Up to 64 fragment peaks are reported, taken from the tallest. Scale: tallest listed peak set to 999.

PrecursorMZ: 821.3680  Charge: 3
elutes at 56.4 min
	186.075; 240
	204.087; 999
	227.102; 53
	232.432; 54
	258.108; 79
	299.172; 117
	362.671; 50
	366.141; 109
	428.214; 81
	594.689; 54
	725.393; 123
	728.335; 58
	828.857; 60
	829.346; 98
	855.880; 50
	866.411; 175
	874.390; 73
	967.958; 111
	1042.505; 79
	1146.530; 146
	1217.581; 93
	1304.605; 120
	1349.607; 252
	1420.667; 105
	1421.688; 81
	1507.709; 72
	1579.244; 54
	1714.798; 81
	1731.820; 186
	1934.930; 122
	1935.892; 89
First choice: LGQESAGSYN[+730.2644]GSSFTVK - 90%
Modifications: an N-glycan of composition HexNAc2Hex2 on N10; Molecular formula: C102H160N22O48; Precursor mass error: +2.7 ppm; Bonds covered: 5 of 16; From protein: SAHS8 (RvY_02430-1, A0A1D1UJQ1); Protein positions: 101-117; Taxon: Ramazzottius varieornatus; Precursor neutral mass: 2461.082 Da
Peaks accounted for:
	186.075; 240 oxonium HexNAc-H2O
	204.087; 999 oxonium HexNAc
	227.102; 53 unassigned
	232.432; 54 unassigned
	258.108; 79 QE internal
	299.172; 117 b3
	362.671; 50 unassigned
	366.141; 109 oxonium HexHexNAc
	428.214; 81 b4
	594.689; 54 unassigned
	725.393; 123 y7
	728.335; 58 unassigned
	828.857; 60 unassigned
	829.346; 98 unassigned
	855.880; 50 unassigned
	866.411; 175 Y0^2
	874.390; 73 unassigned
	967.958; 111 Y1^2
	1042.505; 79 unassigned
	1146.530; 146 y11
	1217.581; 93 y12
	1304.605; 120 y13
	1349.607; 252 unassigned
	1420.667; 105 unassigned
	1421.688; 81 unassigned
	1507.709; 72 unassigned
	1579.244; 54 unassigned
	1714.798; 81 unassigned
	1731.820; 186 Y0
	1934.930; 122 Y1
	1935.892; 89 unassigned

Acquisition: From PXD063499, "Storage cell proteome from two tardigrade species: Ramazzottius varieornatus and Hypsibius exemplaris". Organisms in this study: Ramazzottius varieornatus and Hypsibius exemplaris. Experimental condition: material: storage cells; treatment: starved 48 h. The sample was digested using trypsin. Precursors were fragmented using HCD; instrument: Orbitrap Exploris 480.